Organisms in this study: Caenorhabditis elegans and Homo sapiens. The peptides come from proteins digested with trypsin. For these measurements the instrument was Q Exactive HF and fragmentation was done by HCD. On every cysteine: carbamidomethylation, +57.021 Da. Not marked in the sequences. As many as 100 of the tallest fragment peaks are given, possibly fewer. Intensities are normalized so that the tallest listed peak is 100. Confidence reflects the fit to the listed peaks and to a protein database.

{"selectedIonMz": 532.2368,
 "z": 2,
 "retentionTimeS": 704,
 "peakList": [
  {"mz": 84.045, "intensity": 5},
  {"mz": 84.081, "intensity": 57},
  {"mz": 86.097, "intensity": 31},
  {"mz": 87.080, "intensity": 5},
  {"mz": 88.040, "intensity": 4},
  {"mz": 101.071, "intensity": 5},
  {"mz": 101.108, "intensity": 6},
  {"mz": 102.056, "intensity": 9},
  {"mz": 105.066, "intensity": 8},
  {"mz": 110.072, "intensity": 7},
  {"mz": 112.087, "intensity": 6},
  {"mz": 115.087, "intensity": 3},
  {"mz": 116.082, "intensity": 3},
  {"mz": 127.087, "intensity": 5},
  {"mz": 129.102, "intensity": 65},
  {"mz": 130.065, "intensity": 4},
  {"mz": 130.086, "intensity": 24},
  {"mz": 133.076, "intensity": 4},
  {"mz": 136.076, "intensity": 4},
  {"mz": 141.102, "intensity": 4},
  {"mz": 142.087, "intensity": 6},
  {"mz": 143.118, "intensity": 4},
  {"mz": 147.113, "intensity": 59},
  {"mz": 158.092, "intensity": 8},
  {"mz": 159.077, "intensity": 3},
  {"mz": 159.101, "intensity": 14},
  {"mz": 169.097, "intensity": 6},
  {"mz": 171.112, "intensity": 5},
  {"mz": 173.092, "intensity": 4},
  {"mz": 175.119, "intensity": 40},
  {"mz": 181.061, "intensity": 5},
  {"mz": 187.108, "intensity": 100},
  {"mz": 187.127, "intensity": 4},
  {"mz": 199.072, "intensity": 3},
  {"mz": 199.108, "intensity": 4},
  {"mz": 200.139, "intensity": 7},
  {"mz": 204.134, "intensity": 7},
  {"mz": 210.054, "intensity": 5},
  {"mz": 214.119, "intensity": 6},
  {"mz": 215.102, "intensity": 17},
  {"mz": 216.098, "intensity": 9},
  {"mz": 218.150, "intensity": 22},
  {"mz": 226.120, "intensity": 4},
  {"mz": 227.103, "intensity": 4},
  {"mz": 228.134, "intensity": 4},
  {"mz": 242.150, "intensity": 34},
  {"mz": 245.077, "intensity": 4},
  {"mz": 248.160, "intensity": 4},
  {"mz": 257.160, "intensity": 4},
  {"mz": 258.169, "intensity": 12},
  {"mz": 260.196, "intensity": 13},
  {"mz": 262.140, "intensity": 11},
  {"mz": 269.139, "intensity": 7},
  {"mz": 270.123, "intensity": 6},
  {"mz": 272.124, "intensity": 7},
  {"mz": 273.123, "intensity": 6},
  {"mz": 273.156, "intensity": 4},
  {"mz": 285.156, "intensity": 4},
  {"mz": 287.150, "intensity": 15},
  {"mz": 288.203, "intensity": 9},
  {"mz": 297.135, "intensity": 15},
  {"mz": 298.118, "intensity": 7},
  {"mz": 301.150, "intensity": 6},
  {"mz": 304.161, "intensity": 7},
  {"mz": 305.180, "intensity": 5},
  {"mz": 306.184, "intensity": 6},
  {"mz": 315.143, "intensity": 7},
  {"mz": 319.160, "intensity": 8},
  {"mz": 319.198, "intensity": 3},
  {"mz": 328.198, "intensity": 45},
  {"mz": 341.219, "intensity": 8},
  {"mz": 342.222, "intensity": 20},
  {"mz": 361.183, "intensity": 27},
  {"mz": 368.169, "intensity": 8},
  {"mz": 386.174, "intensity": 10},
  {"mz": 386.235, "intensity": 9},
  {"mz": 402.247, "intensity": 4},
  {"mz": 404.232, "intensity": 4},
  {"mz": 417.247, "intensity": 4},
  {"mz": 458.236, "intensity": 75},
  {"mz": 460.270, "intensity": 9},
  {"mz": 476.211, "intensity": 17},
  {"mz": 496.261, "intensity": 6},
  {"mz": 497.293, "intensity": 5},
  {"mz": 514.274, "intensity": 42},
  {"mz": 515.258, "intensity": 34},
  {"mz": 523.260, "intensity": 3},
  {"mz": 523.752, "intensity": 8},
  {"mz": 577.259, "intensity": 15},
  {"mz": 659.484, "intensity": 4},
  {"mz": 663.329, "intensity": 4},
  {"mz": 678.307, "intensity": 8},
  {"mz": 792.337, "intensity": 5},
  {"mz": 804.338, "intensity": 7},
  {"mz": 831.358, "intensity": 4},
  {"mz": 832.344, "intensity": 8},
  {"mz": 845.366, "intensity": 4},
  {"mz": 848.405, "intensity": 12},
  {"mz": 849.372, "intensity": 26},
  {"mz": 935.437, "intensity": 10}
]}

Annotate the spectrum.
175.119 y1 | 304.161 y2 | 361.183 y3 | 476.211 y4 | 577.259 y5 | 678.307 y6 | 849.372 y8 | 215.102 b2 | 272.124 b3 | 158.092 y1-NH3 | 831.358 y8-H2O | 832.344 y8-NH3 | 88.040 a1 | 187.108 a2 | 84.045 Imm-E-H2O | 102.056 Imm-E | 112.087 Imm-R-NH3

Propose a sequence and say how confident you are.
DVGNTTN[+0.9840]GER (confidence 99%)

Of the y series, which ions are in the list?
y1, y2, y3, y4, y5, y6 and y8.

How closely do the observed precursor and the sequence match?
Expected m/z 532.2362; deviation +1.2 ppm.